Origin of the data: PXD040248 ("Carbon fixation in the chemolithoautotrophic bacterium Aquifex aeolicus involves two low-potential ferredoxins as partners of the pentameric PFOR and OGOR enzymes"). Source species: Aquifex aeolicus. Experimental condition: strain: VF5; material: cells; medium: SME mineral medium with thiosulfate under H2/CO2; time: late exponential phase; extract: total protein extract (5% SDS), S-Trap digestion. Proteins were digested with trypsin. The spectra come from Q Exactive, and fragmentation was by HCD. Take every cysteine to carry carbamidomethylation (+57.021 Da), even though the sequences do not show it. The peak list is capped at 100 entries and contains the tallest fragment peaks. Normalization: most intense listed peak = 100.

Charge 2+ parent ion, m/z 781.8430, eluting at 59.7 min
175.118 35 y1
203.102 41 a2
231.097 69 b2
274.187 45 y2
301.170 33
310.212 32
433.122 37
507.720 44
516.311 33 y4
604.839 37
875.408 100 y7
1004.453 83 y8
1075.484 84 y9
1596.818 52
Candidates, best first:
#1 TEEQAEDEDIEVR [confident, 99%]
Modified residues: none
Molecular formula: C62H99N17O30
Calculated mass: 1561.6744 Da
Precursor error: -1.9 ppm
Explained intensity: 68%
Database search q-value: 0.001
Protein: Dihydrolipoyl dehydrogenase (lpdA, O66945)
Measured neutral mass: 1561.671 Da
Order not fixed by the main ion series: T1-E2, E3-Q4, D7-D9, I10-E11